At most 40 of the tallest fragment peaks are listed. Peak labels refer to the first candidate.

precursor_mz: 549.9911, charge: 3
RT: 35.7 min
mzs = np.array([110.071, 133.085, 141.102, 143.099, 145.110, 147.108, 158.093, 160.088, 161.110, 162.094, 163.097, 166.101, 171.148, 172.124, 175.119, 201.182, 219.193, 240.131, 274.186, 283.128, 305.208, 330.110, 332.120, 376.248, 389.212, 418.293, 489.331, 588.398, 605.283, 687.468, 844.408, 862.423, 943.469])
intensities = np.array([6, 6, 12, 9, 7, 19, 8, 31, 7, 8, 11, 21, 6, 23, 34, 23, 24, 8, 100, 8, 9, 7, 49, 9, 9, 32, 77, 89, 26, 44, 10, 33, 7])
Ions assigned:
ion	m/z
y1-17	158.093
y1	175.119
y2	274.186
whole tag	305.208
y3	389.212
b1	418.293
b2	489.331
b3	588.398
y5	605.283
b4	687.468
y8-18	844.408
y8	862.423
y9-18	943.469
Possible identities:
1. (itraq8)-IAVVVGTVTDDVR [99%]
Modified residues: an iTRAQ 8-plex tag on the N-terminus
Molecular formula: C65[13C]7H126N19[15N]O23
Calculated monoisotopic mass: 1646.9510 Da
Explained intensity: 62%
Cleavages seen: 9 of 12
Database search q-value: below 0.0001
Residues whose order the peaks leave open: G6-V8, T9-D10

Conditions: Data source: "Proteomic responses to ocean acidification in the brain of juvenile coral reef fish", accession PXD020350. Sample from Acanthochromis polyacanthus. Recorded for this sample: material: whole brain; time: juvenile, 5 weeks old; extract: protein, tryptic peptides, SCX fractionated; mixed channels: control and elevated CO2 (short-term, long-term, inter-generational) for sensitive and tolerant parental phenotypes. Digestion enzyme: trypsin. Run on Q Exactive HF.